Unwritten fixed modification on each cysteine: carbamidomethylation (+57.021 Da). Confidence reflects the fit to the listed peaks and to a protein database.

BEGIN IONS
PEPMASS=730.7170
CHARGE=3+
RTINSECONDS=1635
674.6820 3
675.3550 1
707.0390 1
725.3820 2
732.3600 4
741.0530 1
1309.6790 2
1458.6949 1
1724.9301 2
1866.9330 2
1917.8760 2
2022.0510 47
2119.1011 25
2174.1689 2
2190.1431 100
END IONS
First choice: APPSGGPGFLSIERPDSRPPR
How sure: less likely, 35%
Neutral mass: 2189.129 Da
Fragment assignments:
m/z 675.3550: b14-NH3^2
m/z 707.0390: y20^3
m/z 1309.6790: y11
m/z 2022.0510: y19
m/z 2119.1011: y20
m/z 2190.1431: precursor

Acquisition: The material is from Homo sapiens. The digestion used trypsin. These spectra were measured on maXis.